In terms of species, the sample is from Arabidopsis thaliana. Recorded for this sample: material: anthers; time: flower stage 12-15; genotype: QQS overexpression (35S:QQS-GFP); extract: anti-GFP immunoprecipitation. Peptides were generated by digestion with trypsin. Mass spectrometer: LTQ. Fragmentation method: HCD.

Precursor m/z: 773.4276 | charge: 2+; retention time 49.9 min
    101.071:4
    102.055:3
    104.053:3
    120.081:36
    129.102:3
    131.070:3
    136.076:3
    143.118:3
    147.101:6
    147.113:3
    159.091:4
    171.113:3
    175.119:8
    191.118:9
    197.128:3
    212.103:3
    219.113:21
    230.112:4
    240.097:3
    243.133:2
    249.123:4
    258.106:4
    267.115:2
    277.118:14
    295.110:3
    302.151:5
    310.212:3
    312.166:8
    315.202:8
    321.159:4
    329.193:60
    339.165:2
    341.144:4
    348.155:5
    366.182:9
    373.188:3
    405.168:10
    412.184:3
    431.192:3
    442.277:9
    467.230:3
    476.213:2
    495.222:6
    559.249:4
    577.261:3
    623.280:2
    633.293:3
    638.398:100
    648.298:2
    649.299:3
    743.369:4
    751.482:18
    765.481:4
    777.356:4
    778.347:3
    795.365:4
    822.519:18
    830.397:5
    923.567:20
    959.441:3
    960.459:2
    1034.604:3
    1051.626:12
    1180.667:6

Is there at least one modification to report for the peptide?
Modifications to report: none.

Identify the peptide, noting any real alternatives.
1. FAFEQTAIPVIPGR (almost certain, 99%)

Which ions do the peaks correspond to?
175.12 = y1, 329.19 = y3, 442.28 = y4, 638.40 = y6, 751.48 = y7, 822.52 = y8, 923.57 = y9, 1051.63 = y10, 1180.67 = y11, 219.11 = b2, 366.18 = b3, 495.22 = b4, 623.28 = b5, 795.37 = b7, 312.17 = y3-17, 1034.60 = y10-17, 777.36 = b7-18, 778.35 = b7-17, 191.12 = a2, 467.23 = a4, 197.13 = internal PV, 212.10 = internal QT-18, 230.11 = internal QT, 240.10 = internal EQ-18, 249.12 = internal FE-28, 258.11 = internal EQ, 277.12 = internal FE, 310.21 = internal IPV, 348.16 = internal AFE, 476.21 = internal AFEQ, 101.07 = immonium Q, 102.06 = immonium E, 120.08 = immonium F

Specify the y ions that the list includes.
y1, y3, y4, y6, y7, y8, y9, y10 and y11.